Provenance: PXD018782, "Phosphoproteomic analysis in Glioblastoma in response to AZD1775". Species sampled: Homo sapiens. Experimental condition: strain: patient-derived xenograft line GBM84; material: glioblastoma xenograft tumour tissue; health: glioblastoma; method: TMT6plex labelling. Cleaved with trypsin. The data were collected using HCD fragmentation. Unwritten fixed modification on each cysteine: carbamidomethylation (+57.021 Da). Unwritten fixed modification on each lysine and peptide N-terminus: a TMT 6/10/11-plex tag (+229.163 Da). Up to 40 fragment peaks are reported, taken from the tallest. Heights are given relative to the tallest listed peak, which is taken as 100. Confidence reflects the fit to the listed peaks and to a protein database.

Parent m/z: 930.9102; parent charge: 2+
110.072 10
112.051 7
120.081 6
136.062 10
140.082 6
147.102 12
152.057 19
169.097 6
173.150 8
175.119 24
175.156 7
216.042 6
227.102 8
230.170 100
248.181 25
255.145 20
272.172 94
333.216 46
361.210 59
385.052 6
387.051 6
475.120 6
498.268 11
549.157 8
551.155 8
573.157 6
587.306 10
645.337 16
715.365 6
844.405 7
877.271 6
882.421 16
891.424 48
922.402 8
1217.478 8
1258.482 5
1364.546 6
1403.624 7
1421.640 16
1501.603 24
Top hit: MPEQEY[Phospho]EFPEPR (high)
Mods: phosphorylation on Y6
Theoretical neutral mass: 1859.8004 Da
Precursor error: +2.9 ppm
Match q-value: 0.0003
Organism: Homo sapiens
Residues the ladder does not order: P2-E3, Y6-E7, P9-E10
Peak annotations:
| m/z | ion |
|---|---|
| 230.170 | tag ion |
| 272.172 | y2+ |
| 361.210 | b1+ |
| 333.216 | a1+ |
| 175.119 | y1+ |
| 255.145 | y2-NH3+ |
| 645.337 | y5+ |
| 498.268 | y4+ |
| 587.306 | b3+ |
| 922.402 | parent-NH3++ |
| 227.102 | int PE |
| 844.405 | b5+ |
| 120.081 | imm F |
| 715.365 | b4+ |
| 216.042 | imm Y(ph) |